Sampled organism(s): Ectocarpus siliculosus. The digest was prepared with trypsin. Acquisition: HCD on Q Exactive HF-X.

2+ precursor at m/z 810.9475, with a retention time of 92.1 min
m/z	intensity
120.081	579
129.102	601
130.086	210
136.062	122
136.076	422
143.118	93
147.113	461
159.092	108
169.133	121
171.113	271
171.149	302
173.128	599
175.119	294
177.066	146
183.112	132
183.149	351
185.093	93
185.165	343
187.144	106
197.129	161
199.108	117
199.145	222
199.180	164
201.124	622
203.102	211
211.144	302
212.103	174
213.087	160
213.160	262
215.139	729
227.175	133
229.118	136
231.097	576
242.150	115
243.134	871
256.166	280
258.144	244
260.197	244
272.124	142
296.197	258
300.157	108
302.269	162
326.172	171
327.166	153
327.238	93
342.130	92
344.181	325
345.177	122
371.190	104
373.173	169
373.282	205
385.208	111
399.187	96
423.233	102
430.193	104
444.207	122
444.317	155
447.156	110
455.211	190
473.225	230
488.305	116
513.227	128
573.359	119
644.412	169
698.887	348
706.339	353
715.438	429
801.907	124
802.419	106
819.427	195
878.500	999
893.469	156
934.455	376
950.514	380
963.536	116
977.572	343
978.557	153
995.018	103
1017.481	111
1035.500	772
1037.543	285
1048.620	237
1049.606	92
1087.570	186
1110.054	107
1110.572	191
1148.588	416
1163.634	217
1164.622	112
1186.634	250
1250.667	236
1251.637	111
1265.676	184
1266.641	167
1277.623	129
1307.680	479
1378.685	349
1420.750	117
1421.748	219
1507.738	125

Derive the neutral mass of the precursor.
Neutral mass = 2 × (m/z − 1.00728) = 1619.880 Da.

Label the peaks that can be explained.
mz,ion
129.102,y1-H2O
130.086,y1-NH3
136.076,imm Y
147.113,y1
173.128,a2
183.112,b2-H2O
201.124,b2
258.144,int. SLG
260.197,y2
272.124,int. AAE
296.197,b3-H2O
345.177,int. SLGS
373.173,int. LGSD
373.282,y3
385.208,int. AEAL
444.317,y4
573.359,y5
715.438,y7
878.500,y8
977.572,y9
1048.620,y10
1163.634,y11
1250.667,y12
1307.680,y13
1420.750,y14

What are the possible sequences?
#1 ISLGSDAVYAAEALLK (confidence 99%)

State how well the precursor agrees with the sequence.
Since the calculated m/z is 810.9458, the error works out to +2.1 ppm.